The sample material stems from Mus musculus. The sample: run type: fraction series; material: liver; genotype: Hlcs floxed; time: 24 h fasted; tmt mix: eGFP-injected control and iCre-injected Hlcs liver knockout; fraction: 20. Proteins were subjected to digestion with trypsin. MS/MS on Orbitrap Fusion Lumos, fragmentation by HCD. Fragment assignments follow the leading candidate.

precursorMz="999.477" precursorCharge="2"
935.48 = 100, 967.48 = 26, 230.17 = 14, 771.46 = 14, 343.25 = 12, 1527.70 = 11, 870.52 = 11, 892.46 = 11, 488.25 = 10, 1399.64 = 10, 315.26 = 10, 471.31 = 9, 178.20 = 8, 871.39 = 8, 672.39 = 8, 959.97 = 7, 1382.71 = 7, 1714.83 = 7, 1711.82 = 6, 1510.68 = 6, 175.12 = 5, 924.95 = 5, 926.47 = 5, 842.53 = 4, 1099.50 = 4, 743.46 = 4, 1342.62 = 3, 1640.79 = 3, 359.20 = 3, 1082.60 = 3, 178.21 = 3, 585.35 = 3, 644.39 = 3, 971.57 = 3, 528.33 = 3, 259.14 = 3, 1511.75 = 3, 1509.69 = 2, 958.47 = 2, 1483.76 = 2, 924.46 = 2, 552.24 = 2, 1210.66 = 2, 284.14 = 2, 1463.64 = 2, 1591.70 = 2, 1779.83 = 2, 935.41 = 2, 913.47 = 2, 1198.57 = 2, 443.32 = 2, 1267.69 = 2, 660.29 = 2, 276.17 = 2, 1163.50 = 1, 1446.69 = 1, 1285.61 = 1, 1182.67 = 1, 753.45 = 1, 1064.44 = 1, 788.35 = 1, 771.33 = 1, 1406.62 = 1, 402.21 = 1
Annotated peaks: 175.12 -> y1, 276.17 -> y2, 552.24 -> y4, 343.25 -> b1, 471.31 -> b2, 528.33 -> b3, 585.35 -> b4, 672.39 -> b5, 771.46 -> b6, 870.52 -> b7, 259.14 -> y2-17, 359.20 -> y3-64, 488.25 -> y4-64, 660.29 -> y6-64, 788.35 -> y7-64, 1163.50 -> y10-64, 1406.62 -> y13-64, 1463.64 -> y14-64, 1591.70 -> y15-64, 753.45 -> b6-18, 1082.60 -> b9-64, 1210.66 -> b10-64, 1267.69 -> b11-64, 1382.71 -> b12-64, 1511.75 -> b13-64, 315.26 -> a1, 443.32 -> a2, 644.39 -> a5, 743.46 -> a6, 842.53 -> a7, 967.48 -> precursor-64(2+), 230.17 -> cleaved tag
Peptide: [TMT6plex]-IQGGSVVEM[Oxidation]QGDEM[Oxidation]TR [99%]
Molecular formula: C77[13C]4H137N22[15N]O31S2
Theoretical neutral mass: 1996.9397 Da
Matched intensity: 43%
Bond coverage: 10 of 15
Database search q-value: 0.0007
Protein: Isocitrate dehydrogenase [NADP] cytoplasmic (Idh1, O88844)
Neutral mass: 1996.939 Da